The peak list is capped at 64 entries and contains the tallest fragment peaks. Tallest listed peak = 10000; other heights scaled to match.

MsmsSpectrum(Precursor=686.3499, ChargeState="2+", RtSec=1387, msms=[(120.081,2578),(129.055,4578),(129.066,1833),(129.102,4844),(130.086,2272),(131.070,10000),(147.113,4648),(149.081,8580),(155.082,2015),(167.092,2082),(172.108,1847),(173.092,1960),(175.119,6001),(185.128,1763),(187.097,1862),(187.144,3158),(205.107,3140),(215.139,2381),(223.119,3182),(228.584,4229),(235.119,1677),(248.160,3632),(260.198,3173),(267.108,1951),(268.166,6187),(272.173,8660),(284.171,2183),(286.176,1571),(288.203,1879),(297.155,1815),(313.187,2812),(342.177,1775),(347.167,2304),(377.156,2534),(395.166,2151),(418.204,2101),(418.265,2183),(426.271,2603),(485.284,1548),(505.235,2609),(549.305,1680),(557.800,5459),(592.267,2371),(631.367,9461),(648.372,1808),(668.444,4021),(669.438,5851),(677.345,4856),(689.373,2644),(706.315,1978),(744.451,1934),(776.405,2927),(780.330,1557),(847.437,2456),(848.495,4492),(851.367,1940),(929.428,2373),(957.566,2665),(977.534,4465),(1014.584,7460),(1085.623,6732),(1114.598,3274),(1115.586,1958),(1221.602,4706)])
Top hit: EQHESIVMGLTK [high, 99%]
PTMs: none; Mass error: -0.8 ppm; From protein: Centrosomal protein of 152 kDa (CEP152, O94986); Protein positions: 357-368; Protein's organism: Homo sapiens; Order taken from the database: E1-Q2, S5-I6, G9-L10
Identified fragments: y10^2 557.80, precursor-H2O^2 677.35, y1-H2O 129.10, y1 147.11, y8 848.50, y9 977.53, y2 248.16, y10 1114.60, b3-H2O 377.16, y1-NH3 130.09, y4 418.27, b3 395.17, b6-H2O 706.32, y6 648.37, y5 549.31

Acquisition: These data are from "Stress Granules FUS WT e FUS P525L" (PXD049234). Sample species: Homo sapiens. Sample conditions: material: stress granule immunoprecipitate; genotype: FUS wild type; treatment: anti-GFP pull-down (GFP-G3BP1); stress: sodium arsenite 0.5 mM. Digestion of the proteins employed trypsin. Spectra from Orbitrap Exploris 480, fragmentation method HCD.